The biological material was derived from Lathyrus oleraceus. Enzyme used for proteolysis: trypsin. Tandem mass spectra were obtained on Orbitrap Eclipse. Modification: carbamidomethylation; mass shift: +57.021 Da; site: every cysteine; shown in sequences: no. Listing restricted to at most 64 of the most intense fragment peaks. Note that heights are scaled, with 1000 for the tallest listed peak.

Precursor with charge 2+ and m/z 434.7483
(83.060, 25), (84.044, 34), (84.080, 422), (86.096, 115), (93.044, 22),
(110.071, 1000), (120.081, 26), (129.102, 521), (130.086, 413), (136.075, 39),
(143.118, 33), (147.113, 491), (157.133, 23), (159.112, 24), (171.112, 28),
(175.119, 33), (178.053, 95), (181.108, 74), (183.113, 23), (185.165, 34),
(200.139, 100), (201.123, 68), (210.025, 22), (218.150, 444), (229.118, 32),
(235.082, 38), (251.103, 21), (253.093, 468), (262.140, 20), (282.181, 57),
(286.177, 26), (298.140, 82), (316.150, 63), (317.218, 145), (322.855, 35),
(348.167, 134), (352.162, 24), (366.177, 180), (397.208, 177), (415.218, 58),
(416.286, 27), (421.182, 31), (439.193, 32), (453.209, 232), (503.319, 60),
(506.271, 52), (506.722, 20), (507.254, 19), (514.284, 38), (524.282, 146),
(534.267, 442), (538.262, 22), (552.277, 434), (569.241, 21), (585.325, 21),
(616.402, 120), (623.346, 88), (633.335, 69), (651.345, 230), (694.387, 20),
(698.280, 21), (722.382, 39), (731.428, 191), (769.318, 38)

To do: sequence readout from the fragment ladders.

From precursor m/z 434.7483 and charge 2+, the neutral mass comes to 867.482 Da.

y ladder, starting at 19.018 for water plus a proton, read from the C-terminus:
y1 147.113: +128.095 = K
y2 218.150: +71.037 = A
y3 317.218: +99.068 = V
y4 416.286: +99.068 = V
y5 503.319: +87.033 = S
y6 616.402: +113.083 = L/I
y7 731.428: +115.026 = D
The last y ion falls 137.06 short of MH+, which corresponds to H

b-ion ladder, read starting at the N-terminus, from a single proton (1.007):
b2 253.093: +252.086 = a gap (could be D + H, in either order)
b3 366.177: +113.084 = L/I
b4 453.209: +87.032 = S
b5 552.277: +99.068 = V
b6 651.345: +99.068 = V
b7 722.382: +71.037 = A
Subtract the last b ion from the whole peptide (MH+, less water): 128.10 = K

For the matched peptide, HDLSVVAK, the calculated mass is 867.481 Da. These steps cannot tell L from I.

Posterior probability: 0.99
What each peak is: imm H 110.071 | y1-H2O 129.102 | y1 147.113 | b2 253.093 | y2 218.150 | b5-H2O 534.267 | b5 552.277 | imm K-NH3 84.080 | y1-NH3 130.086 | b4 453.209 | b6 651.345 | y7 731.428 | b3 366.177 | a5 524.282 | y3 317.218 | b3-H2O 348.167 | y6 616.402 | imm L/I 86.096 | y2-H2O 200.139 | a6 623.346 | int(DLS-H2O) 298.140 | b6-H2O 633.335 | y2-NH3 201.123 | int(DLS) 316.150 | y5 503.319 | int(DLSV) 415.218 | b7 722.382 | b2-H2O 235.082 | int(VA-CO) 143.118 | int(DL) 229.118 | int(VA) 171.112 | y4 416.286 | int(SVV) 286.177 | a7 694.387